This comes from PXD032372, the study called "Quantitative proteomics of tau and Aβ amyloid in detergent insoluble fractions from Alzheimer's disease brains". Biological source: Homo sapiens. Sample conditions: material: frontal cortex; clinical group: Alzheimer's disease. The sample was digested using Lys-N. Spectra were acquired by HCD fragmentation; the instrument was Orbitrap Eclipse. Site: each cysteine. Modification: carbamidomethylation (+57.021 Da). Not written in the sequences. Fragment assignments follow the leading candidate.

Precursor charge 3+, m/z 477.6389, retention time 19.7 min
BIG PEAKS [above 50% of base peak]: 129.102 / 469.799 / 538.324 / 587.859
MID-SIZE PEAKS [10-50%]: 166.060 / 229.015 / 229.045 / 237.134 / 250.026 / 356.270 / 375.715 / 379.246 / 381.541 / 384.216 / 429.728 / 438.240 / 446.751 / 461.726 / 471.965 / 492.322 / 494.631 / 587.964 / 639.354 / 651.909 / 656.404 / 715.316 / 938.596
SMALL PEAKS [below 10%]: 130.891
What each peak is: b2²⁺ = 129.102, VH internal = 237.134, b3 = 356.270, y8²⁺ = 469.799, prec-NH3³⁺ = 471.965, y9²⁺ = 538.324, y10²⁺ = 587.859, y11²⁺ = 651.909, y8 = 938.596
Candidate: KKVHPAVVIRQR - fairly confident, 90%
Modified residues: none | Error: -3.2 ppm | Share of listed intensity explained: 59% | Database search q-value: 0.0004 | Protein match: Large ribosomal subunit protein uL14 (RPL23, P62829) | Taxon: Homo sapiens | Observed mass: 1429.895 Da | Residues the ladder does not order: P5-R12